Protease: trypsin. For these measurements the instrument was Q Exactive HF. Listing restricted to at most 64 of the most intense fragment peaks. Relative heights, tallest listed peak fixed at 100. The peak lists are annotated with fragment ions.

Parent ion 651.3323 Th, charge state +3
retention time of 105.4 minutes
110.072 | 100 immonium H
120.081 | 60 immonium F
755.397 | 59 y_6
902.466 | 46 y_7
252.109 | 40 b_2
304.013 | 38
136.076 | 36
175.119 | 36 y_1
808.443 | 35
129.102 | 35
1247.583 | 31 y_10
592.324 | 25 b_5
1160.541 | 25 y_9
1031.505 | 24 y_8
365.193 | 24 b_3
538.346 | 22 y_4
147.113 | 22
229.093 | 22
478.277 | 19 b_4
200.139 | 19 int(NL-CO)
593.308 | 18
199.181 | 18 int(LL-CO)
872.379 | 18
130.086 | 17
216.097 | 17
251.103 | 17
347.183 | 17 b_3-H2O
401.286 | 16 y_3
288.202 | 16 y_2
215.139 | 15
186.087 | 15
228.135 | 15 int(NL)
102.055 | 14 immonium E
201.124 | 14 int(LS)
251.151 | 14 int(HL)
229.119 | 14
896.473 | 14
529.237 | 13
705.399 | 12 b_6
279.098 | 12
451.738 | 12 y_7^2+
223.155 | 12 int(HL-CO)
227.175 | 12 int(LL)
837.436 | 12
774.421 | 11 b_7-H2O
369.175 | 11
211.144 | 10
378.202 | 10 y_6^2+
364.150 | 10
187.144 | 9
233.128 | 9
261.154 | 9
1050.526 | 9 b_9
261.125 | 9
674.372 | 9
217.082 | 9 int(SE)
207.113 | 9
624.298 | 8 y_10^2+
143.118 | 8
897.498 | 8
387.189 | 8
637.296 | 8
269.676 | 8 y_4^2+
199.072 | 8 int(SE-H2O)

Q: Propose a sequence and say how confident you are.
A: HNLLNLSEEFGC[Carbamidomethyl]HLIR [confident, 99%]

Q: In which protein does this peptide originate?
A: N-acetyl sugar amidotransferase (HCCG_01100, A0ABN0BAF9), residues 116 to 131.

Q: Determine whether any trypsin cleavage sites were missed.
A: It has none.

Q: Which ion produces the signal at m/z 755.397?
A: Identity of m/z 755.397: y_6 - the last 6 residues (GCHLIR), charge 1+.

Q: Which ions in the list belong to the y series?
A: y1, y2, y3, y4, y6, y7, y8, y9 and y10.